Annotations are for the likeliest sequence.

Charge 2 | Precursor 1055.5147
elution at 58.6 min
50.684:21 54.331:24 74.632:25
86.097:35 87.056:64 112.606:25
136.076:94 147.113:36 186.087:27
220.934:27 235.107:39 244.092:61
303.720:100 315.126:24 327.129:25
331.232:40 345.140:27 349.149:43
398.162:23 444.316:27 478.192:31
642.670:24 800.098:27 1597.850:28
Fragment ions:
mz,ion
147.11,y1
331.23,y3
444.32,y4
235.11,b2
349.15,b3
478.19,b4
327.13,int. NET-H2O
345.14,int. NET
86.10,L/I immonium
87.06,N immonium
136.08,Y immonium
Top hit: YANETINDEDATETVLALK
Estimated probability: 0.90
Modifications: none
Formula: C90H144N22O36
Calculated monoisotopic mass: 2109.0114 Da
Explained intensity: 51%
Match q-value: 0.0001
Source protein: Aspartokinase (FTRO_0021060, A0A3F3HD24)
Taxon: Fructobacillus tropaeoli
Stretches of unproven order: Y1-A2, T5-V15, A17-L18

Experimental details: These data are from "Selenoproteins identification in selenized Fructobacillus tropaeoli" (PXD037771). The biological source of the sample is Fructobacillus tropaeoli. Conditions of this sample: strain: CRL 2034; material: cell-free extract; medium: MRSf; time: 24 h growth; extract: size-exclusion chromatography selenium peak fraction, trypsin digest. Digestion was done with trypsin. Fragment spectra were generated by HCD and measured on Q Exactive HF.